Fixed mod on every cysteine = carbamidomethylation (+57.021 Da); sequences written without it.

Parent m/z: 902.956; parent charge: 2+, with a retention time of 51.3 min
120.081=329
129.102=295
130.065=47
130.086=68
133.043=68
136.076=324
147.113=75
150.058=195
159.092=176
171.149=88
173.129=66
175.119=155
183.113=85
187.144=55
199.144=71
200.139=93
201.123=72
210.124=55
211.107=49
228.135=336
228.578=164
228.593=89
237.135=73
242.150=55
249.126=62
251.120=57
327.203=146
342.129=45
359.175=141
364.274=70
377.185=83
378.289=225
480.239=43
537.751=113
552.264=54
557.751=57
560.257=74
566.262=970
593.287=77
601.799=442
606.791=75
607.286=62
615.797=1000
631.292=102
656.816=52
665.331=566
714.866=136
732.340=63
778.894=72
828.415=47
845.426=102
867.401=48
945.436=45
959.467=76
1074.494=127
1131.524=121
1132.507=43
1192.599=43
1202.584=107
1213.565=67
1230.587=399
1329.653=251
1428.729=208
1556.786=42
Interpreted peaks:
150.058,y1 +M
249.126,y2 +V
377.185,y3 +Q
237.135,b2 +HV
560.257,b5 +DAH
631.292,b6 +A
732.340,b7 +T
845.426,b8 +L
959.467,b9 +N
480.239,b9 2+
1074.494,b10 +D
537.751,b10 2+
1131.524,b11 +G
566.262,b11 2+
1230.587,b12 +V
615.797,b12 2+
1329.653,b13 +V
665.331,b13 2+
1428.729,b14 +V
714.866,b14 2+
1556.786,b15 +Q
778.894,b15 2+
359.175,y3-H2O
557.751,b11-NH3 2+
1213.565,b12-NH3
606.791,b12-H2O 2+
607.286,b12-NH3 2+
656.816,b13-NH3 2+
1202.584,a12
171.149,VV-CO internal
199.144,VV internal
200.139,LN-CO internal
228.135,LN internal
327.203,VVQ internal
Candidates:
- HVDAHATLNDGVVVQVM: 99%
Intensity explained: 64%; Backbone bonds with an ion: 13 of 16; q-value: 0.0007; Source protein: Ras GTPase-activating protein-binding protein 1 (G3BP1, Q13283); Position in protein: 79-95; Observed mass: 1803.897 Da

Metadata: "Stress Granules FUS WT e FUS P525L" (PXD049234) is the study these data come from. organism=Homo sapiens. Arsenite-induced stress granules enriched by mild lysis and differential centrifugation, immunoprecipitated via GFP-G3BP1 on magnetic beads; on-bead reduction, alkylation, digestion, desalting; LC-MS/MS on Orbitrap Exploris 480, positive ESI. Experimental condition: material: stress granule immunoprecipitate; genotype: FUS P525L; treatment: anti-GFP pull-down (GFP-G3BP1); stress: sodium arsenite 0.5 mM. The peptides come from proteins digested with trypsin. Fragment spectra were generated by HCD and measured on Orbitrap Exploris 480.